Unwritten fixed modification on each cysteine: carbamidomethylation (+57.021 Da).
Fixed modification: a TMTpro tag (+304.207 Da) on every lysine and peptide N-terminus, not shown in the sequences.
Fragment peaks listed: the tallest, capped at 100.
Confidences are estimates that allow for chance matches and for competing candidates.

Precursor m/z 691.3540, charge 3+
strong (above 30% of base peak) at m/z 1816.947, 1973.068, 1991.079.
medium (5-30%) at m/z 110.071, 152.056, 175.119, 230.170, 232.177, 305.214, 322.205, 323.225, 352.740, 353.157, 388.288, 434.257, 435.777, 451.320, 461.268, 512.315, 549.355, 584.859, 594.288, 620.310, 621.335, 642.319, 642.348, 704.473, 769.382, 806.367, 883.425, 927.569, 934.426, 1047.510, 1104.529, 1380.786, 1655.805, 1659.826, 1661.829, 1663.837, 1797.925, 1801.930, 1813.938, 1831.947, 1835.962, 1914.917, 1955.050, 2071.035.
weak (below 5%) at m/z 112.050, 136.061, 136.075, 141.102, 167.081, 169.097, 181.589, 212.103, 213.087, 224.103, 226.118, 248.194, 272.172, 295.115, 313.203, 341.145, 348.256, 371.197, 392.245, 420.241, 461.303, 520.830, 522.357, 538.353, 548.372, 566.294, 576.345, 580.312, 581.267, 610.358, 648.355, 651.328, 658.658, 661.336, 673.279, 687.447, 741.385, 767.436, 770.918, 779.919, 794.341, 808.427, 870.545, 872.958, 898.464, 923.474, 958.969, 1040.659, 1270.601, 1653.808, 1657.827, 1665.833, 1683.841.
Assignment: ECPDQLGPS[Phospho]PKR - very strong
Modified residues: phosphorylation on S9; Calculated monoisotopic mass: 2071.0419 Da; Mass error: -0.8 ppm; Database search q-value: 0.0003; Measured neutral mass: 2071.040 Da; Stretches of unproven order: P3-D4, P8-S9, P10-K11
Labelled peaks: y1 at 175.119, y3 at 704.473, y3(2+) at 352.740, b1 at 434.257, b2 at 594.288, b4 at 806.367, b5 at 934.426, b6 at 1047.510, b7 at 1104.529, y3-17 at 687.447, y5-98 at 870.545, y5-98(2+) at 435.777, y6-98 at 927.569, y7-98 at 1040.659, y7-98(2+) at 520.830, y8-98(2+) at 584.859, y10-98 at 1380.786, y11-98(2+) at 770.918, b9-98 at 1270.601, a2 at 566.294, internal-PDQ at 341.145, tag ion at 305.214

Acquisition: In terms of species, the sample is from Mus musculus. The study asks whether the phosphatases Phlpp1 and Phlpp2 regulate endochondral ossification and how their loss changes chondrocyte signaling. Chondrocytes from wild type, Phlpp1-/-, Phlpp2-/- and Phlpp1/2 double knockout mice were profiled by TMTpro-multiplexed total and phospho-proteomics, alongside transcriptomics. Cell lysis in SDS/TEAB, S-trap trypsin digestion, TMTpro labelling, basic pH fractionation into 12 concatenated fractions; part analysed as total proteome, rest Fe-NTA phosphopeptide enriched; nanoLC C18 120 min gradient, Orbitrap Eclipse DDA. The sample: material: chondrocytes; extract: phosphopeptide enriched (Fe-NTA); fraction: 04. The protease used was trypsin.